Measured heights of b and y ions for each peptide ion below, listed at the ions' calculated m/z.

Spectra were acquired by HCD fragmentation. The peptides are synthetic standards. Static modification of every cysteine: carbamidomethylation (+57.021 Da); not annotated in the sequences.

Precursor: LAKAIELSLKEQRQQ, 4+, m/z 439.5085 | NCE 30
147.076 8 y1
185.128 15 b2
275.135 3 y2
313.223 9 b3
384.261 21 b4
408.720 48 y6^2
431.236 13 y3
442.266 10 b12^3
465.262 25 y7^2
497.345 11 b5
508.778 100 y8^2
524.302 22 y13^3
547.981 30 y14^3
559.295 33 y4
565.320 65 y9^2
626.387 26 b6
629.841 33 y10^2
686.383 21 y11^2
688.337 57 y5
721.902 68 y12^2
739.471 3 b7
816.432 27 y6
929.516 6 y7
1016.548 6 y8

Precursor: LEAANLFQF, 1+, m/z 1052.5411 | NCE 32
243.134 76 b2
294.145 46 y2
314.171 100 b3
385.208 34 b4
441.213 31 y3
499.251 93 b5
612.335 100 b6
759.404 21 b7
887.462 12 b8

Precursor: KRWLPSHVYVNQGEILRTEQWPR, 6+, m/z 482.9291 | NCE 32
175.119 60 y1
272.172 46 y2
285.203 1 b2
292.687 3 b4^2
335.531 4 b8^3
389.886 6 b9^3
400.228 3 y9^3
453.259 38 b7^2
458.251 17 y3
460.923 31 b11^3
486.754 12 y7^2
502.793 64 b8^2
543.296 79 y8^2
584.325 51 b9^2
586.310 11 y4
599.838 100 y9^2
603.325 6 b15^3
633.859 42 b10^2
664.359 36 y10^2
690.880 19 b11^2
692.870 25 y11^2
816.400 6 y6

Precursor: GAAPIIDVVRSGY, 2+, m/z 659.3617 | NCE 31
129.066 13 b2
182.081 6 y1
200.103 12 b3
239.103 2 y2
297.156 12 b4
326.135 2 y3
410.240 10 b5
482.236 13 y4
523.324 5 b6
559.814 88 y10^2
581.304 22 y5
595.332 10 y11^2
680.373 25 y6
795.400 75 y7
908.484 100 y8
992.589 2 b10
1021.568 22 y9
1118.620 33 y10
1189.658 2 y11

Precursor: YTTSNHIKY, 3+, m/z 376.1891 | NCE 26
182.081 35 y1
265.118 15 b2
280.663 4 y4^2
310.176 25 y2
337.685 5 y5^2
381.201 24 y6^2
423.260 6 y3
431.725 100 y7^2
473.243 14 b8^2
482.248 75 y8^2
560.319 6 y4
674.362 6 y5
761.394 23 y6
862.442 4 y7

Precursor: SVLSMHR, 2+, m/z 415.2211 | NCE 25
175.119 6 y1
187.108 40 b2
265.629 3 y4^2
300.192 4 b3
312.178 5 y2
322.171 39 y5^2
371.705 4 y6^2
387.224 2 b4
443.218 10 y3
530.250 56 y4
643.334 100 y5

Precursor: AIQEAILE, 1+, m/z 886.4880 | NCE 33
148.060 1 y1
185.128 19 b2
261.145 12 y2
313.187 40 b3
442.230 73 b4
513.267 100 b5
626.351 26 b6
739.435 2 b7

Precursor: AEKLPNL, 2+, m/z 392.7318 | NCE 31
132.102 37 y1
201.087 17 b2
246.145 16 y2
329.182 16 b3
343.198 79 y3
442.266 100 b4
456.282 10 y4
539.319 12 b5
584.377 24 y5
653.362 6 b6
713.419 6 y6